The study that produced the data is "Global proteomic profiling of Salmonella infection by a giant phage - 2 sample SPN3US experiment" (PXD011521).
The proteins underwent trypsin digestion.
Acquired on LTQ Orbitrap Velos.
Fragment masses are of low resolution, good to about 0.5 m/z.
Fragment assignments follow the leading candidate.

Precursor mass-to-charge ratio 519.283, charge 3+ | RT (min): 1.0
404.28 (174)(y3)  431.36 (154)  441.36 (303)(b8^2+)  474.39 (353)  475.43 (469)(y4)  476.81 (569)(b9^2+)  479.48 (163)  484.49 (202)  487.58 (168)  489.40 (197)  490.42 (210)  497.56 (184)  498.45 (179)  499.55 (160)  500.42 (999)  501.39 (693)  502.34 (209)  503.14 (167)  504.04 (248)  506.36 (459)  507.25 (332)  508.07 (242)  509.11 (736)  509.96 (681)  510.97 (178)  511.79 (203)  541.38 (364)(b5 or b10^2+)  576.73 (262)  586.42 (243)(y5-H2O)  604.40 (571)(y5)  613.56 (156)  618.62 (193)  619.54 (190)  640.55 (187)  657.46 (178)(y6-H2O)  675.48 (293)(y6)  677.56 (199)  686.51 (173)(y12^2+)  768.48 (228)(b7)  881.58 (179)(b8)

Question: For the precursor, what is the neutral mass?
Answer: It comes to 1554.827 Da, via (m/z − 1.00728) × 3.

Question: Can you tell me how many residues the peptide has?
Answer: Residue count: 14.

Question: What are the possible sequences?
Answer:
1) IANLEVQLAEAQTR [firm, 99%]